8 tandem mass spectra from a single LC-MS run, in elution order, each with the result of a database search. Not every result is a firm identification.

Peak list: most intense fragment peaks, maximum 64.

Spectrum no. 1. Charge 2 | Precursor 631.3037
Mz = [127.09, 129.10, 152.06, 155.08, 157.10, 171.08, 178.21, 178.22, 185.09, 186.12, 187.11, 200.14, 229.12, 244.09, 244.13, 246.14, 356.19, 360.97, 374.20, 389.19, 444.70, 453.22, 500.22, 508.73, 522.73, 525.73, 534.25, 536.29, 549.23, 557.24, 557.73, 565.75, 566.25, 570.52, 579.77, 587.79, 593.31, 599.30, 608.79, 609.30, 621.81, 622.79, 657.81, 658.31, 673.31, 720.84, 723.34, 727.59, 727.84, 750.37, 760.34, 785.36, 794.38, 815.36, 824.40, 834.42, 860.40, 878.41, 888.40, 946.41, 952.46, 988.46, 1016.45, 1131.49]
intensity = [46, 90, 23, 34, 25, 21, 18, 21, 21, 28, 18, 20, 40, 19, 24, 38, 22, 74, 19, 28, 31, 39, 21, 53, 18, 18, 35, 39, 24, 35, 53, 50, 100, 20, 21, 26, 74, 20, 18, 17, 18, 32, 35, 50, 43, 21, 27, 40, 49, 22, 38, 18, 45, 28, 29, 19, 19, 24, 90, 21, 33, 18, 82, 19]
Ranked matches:
#1 SPGRQM(ox)SQQNL, 95%
Modified residues: oxidation on M6
Chemical formula: C49H84N18O19S
Calculated mass: 1260.5881 Da
Matched intensity: 36%
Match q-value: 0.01
Identified fragments: 246.14 is y(2), 374.20 is y(3), 587.79 is y(10) 2+, 185.09 is b(2), 673.31 is b(6), 760.34 is b(7), 888.40 is b(8), 444.70 is b(8) 2+, 1016.45 is b(9), 508.73 is b(9) 2+, 565.75 is b(10) 2+, 229.12 is y(2)-NH3, 356.19 is y(3)-H2O, 824.40 is b(8)-CH4SO, 952.46 is b(9)-CH4SO, 500.22 is b(9)-NH3 2+, 557.24 is b(10)-NH3 2+, 157.10 is a(2), 860.40 is a(8), 988.46 is a(9), 599.30 is prec-CH4SO 2+, 622.79 is prec-NH3 2+

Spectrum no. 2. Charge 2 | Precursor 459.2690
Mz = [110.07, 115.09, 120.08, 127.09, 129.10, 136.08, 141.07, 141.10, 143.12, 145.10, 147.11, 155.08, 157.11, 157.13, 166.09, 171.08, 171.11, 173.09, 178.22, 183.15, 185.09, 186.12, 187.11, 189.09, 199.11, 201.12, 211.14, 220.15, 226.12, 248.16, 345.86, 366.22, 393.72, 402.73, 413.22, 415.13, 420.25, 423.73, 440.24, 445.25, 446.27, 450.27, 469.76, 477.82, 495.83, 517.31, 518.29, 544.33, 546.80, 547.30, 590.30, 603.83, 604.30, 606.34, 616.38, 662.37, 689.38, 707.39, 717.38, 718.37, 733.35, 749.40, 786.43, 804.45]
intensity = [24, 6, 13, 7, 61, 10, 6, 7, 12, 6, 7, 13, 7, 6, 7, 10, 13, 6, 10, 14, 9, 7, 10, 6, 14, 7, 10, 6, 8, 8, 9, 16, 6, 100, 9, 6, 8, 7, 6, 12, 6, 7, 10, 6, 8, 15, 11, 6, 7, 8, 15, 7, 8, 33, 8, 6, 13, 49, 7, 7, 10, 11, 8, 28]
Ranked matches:
#1 LPTSVTATK, 98%
Modified residues: none
Chemical formula: C40H72N10O14
Calculated mass: 916.5229 Da
Matched intensity: 44%
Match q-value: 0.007
Identified fragments: 147.11 is y(1), 248.16 is y(2), 420.25 is y(4), 606.34 is y(6), 707.39 is y(7), 804.45 is y(8), 402.73 is y(8) 2+, 211.14 is b(2), 129.10 is y(1)-H2O, 689.38 is y(7)-H2O, 786.43 is y(8)-H2O, 393.72 is y(8)-H2O 2+, 183.15 is a(2), 450.27 is prec-H2O 2+

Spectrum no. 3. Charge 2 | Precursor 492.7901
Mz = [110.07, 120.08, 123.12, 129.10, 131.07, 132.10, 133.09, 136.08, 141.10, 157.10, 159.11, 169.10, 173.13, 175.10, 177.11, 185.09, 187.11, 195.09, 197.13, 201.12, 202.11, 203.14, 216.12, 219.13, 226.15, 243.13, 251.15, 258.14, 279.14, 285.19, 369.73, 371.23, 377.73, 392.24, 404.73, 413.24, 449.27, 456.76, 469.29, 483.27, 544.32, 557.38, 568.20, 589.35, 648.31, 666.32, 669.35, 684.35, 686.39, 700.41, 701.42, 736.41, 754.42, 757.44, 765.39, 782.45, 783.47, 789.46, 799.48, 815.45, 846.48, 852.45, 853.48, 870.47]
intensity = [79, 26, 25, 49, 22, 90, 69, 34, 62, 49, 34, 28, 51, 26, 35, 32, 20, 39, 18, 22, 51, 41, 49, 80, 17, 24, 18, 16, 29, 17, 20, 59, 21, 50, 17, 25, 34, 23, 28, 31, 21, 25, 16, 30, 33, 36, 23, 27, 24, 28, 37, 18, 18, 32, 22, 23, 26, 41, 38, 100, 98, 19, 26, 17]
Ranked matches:
#1 SPVEKQLAL, 90%
Modified residues: none
Chemical formula: C44H77N11O14
Calculated mass: 983.5651 Da
Matched intensity: 15%
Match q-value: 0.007
Identified fragments: 132.10 is y(1), 203.14 is y(2), 701.42 is y(6), 449.27 is y(8) 2+, 185.09 is b(2), 782.45 is b(7), 853.48 is b(8), 157.10 is a(2)

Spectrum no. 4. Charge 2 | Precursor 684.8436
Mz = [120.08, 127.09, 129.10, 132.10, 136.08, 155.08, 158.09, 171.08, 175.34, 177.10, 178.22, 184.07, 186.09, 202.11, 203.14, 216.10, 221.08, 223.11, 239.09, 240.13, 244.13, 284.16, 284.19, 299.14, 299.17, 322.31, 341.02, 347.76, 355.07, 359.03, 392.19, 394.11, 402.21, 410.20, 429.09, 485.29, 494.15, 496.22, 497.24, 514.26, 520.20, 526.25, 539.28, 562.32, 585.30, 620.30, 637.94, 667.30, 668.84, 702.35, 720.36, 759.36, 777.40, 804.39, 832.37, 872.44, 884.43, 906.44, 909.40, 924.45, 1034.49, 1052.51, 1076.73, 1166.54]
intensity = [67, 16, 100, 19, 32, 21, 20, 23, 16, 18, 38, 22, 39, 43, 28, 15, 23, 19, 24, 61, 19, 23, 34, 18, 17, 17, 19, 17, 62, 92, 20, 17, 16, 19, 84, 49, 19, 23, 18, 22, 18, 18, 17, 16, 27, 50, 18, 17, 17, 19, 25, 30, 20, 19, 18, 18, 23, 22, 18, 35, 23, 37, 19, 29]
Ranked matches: unknown

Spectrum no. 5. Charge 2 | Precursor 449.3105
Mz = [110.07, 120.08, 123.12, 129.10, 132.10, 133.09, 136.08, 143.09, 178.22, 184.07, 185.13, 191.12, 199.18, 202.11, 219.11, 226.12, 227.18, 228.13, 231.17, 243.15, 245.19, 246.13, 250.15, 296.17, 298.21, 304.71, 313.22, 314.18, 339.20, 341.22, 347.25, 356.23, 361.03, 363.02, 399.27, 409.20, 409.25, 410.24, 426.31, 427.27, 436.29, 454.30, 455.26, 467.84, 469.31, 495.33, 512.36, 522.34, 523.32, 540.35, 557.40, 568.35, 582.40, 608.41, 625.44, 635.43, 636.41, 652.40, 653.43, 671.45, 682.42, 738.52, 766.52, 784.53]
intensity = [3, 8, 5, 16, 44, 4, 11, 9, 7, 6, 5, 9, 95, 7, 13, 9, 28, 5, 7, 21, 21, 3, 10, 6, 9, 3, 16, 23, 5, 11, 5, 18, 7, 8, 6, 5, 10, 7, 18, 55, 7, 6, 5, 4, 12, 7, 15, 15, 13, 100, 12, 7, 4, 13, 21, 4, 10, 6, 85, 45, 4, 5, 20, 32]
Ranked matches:
#1 ILNKALLL, 95%
Modified residues: none
Chemical formula: C43H80N10O10
Calculated mass: 896.6059 Da
Matched intensity: 75%
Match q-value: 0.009
Identified fragments: 132.10 is y(1), 245.19 is y(2), 557.40 is y(5), 671.45 is y(6), 784.53 is y(7), 227.18 is b(2), 341.22 is b(3), 469.31 is b(4), 540.35 is b(5), 653.43 is b(6), 766.52 is b(7), 522.34 is b(5)-H2O, 523.32 is b(5)-NH3, 635.43 is b(6)-H2O, 636.41 is b(6)-NH3, 199.18 is a(2), 313.22 is a(3), 512.36 is a(5), 625.44 is a(6), 738.52 is a(7), 185.13 is internal AL, 228.13 is internal LN, 243.15 is internal NK, 298.21 is internal ALL, 314.18 is internal NKA, 356.23 is internal LNK, 426.31 is internal KALL, 427.27 is internal LNKA

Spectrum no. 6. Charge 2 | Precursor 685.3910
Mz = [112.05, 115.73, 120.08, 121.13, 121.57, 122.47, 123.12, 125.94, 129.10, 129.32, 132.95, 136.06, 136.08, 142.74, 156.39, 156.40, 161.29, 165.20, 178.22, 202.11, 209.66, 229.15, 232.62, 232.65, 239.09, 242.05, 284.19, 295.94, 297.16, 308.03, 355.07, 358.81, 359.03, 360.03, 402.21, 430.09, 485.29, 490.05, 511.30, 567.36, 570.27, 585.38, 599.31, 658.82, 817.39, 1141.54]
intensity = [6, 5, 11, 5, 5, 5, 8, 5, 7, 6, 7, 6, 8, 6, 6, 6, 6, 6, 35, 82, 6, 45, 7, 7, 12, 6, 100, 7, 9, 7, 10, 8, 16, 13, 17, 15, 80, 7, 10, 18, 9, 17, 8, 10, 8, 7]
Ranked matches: no reliable match

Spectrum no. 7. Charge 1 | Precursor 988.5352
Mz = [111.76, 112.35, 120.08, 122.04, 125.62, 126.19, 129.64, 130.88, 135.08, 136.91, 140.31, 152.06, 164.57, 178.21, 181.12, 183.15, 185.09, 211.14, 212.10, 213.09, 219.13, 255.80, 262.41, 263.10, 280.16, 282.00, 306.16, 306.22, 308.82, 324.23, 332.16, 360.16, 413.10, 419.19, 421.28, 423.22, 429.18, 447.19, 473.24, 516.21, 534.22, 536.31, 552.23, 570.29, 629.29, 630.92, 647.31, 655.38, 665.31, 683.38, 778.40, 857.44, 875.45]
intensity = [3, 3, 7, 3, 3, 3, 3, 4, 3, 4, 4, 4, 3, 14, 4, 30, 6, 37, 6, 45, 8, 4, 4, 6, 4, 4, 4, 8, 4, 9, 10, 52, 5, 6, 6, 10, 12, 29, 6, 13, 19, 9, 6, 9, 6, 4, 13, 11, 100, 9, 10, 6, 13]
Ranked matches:
#1 IPIDPSFSL, 80%
#2 IPIDPFSSL, 10%
#3 IPIPDSFSL, 5%
These differ by one swap of neighbours.
Identified fragments (first sequence): 219.13 is y(2), 665.31 is y(6), 778.40 is y(7), 875.45 is y(8), 211.14 is b(2), 324.23 is b(3), 536.31 is b(5), 857.44 is b(8), 647.31 is y(6)-H2O, 183.15 is a(2), 332.16 is internal PSF, 419.19 is internal PSFS, 423.22 is internal PIDP, 447.19 is internal DPSF, 120.08 is imm F

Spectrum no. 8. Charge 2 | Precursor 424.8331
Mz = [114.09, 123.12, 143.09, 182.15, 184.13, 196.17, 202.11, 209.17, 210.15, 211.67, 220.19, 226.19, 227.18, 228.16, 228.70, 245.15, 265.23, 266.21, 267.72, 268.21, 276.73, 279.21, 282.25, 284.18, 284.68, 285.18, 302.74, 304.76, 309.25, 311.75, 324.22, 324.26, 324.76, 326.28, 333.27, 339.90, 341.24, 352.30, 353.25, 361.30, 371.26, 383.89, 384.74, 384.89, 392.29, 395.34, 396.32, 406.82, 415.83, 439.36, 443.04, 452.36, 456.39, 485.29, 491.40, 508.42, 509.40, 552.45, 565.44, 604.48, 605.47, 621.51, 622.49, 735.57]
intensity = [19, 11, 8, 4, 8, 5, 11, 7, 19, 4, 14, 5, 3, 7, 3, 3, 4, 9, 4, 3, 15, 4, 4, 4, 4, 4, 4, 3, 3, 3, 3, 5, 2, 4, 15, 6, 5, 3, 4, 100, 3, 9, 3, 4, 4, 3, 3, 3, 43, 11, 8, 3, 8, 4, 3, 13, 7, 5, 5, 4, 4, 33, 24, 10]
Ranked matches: no confident match

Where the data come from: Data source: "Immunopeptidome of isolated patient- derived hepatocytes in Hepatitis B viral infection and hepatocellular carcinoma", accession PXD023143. Derived from Homo sapiens. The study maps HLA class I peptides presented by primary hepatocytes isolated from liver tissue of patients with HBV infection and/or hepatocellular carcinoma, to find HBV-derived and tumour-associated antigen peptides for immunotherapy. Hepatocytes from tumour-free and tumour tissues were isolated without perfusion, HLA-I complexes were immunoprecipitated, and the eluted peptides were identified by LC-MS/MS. The peptides were measured without protease digestion. Note that the data were acquired on Orbitrap Fusion Lumos with HCD fragmentation.